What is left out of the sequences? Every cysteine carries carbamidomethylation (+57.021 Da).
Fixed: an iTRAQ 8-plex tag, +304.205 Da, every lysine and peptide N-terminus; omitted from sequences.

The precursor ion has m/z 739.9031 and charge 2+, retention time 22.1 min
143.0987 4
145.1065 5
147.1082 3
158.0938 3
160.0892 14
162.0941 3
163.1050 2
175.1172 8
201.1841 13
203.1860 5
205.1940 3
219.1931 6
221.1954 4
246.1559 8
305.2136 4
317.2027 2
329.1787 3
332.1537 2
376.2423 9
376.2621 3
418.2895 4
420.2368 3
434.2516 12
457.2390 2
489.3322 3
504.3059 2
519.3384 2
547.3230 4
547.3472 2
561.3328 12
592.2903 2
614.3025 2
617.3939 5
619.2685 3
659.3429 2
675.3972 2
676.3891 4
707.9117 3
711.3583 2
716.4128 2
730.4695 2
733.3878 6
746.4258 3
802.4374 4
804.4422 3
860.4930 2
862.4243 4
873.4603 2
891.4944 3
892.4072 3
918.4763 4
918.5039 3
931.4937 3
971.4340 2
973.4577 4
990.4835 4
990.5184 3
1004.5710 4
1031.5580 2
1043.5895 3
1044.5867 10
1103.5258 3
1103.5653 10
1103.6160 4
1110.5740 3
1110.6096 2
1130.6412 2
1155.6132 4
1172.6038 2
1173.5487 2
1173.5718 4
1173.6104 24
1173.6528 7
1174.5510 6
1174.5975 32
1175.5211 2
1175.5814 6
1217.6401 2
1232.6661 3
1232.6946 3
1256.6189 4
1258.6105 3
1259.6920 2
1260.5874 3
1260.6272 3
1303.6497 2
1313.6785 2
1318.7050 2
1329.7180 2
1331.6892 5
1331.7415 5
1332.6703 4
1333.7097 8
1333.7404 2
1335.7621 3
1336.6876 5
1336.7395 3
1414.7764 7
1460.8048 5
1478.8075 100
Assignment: ALQEGDLVSSR
Confidence: very strong, 99%
Modified residues: only the fixed ones
Theoretical neutral mass: 1477.8043 Da
Mass error: -8.6 ppm
Explained intensity: 35%
Backbone bonds with an ion: 8 of 10
From protein: Exocyst complex component 1 (Exoc1, Q8R3S6)
Taxon: Mus musculus
Measured neutral mass: 1477.792 Da
What each peak is:
158.0938: y1-NH3
175.1172: y1
305.2136: intact tag
332.1537: y3-NH3
376.2423: b1
489.3322: b2
561.3328: y5
617.3939: b3
659.3429: y6-NH3
733.3878: y7
746.4258: b4
862.4243: y8
918.4763: b6
973.4577: y9-NH3
990.4835: y9
1031.5580: b7
1103.5653: y10
1130.6412: b8
1478.8075: parent

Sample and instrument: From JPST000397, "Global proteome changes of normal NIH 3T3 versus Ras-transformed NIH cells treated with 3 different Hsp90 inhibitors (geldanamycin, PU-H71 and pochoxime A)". Sample from Mus musculus. The sample: material: cultured fibroblast cells; time: 24 h treatment; medium: DMEM with 10% fetal bovine serum; mixed in run: normal NIH-3T3 and Ras-transformed NIH-3T3 cells treated with vehicle (DMSO), geldanamycin, PU-H71 or pochoxime A. Digestion of the proteins employed trypsin. The measurements were made on TripleTOF 5600.